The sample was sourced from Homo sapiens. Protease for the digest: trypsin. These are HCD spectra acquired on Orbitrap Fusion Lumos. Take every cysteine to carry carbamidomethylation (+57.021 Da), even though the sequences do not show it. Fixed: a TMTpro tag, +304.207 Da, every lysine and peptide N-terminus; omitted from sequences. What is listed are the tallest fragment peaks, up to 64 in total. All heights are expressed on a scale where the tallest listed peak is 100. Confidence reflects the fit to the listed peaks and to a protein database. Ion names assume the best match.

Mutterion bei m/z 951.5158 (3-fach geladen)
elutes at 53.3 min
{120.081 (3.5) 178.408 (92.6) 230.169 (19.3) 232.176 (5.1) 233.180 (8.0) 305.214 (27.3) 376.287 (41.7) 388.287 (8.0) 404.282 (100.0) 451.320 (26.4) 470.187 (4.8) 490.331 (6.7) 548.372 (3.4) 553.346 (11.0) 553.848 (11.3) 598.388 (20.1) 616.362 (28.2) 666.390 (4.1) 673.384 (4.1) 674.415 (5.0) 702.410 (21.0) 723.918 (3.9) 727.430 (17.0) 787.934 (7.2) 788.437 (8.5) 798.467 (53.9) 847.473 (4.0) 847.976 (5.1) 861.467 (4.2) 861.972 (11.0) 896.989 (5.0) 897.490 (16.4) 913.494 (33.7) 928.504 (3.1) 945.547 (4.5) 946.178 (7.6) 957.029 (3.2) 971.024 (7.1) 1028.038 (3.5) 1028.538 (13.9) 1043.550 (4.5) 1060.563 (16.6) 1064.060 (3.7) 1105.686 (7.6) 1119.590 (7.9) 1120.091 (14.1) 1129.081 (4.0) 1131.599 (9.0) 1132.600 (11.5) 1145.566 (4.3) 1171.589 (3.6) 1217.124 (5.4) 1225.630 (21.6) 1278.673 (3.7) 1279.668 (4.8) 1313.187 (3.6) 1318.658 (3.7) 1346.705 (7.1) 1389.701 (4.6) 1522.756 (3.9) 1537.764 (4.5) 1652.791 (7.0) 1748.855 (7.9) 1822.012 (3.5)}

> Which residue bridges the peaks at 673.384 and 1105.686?
Observed 432.302, residue mass 432.302, matched to lysine (K) with a TMTpro tag.

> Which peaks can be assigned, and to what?
| m/z | ion |
|---|---|
| 404.282 | b1 |
| 798.467 | y4 |
| 376.287 | a1 |
| 913.494 | y5 |
| 616.362 | b3 |
| 305.214 | tag ion |
| 451.320 | y1 |
| 702.410 | PDGK internal |
| 598.388 | y2 |
| 727.430 | y3 |
| 1060.563 | y6 |
| 1132.600 | y7 isotope |
| 553.848 | b5^2 isotope |
| 553.346 | b5^2 |
| 1131.599 | y7 |
| 788.437 | b9^2 isotope |
| 1105.686 | b5 |
| 787.934 | b9^2 |
| 490.331 | GK internal |
| 896.989 | b11^2 |
| 1279.668 | y8 isotope |
| 470.187 | PENE internal |
| 1389.701 | y9-18 |
| 861.467 | b10^2 |
| 673.384 | b4 |
| 666.390 | b7^2 |
| 1278.673 | y8 |
| 120.081 | imm(F) |
| 1028.038 | b13^2 |
| 928.504 | PDGKPE internal |

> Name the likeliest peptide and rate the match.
{"VPDGKPENEFAFN(+0.98)AEFK": "confident, 99%"}

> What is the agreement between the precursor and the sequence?
The mass error is +1.5 ppm, as the calculated m/z is 951.5144.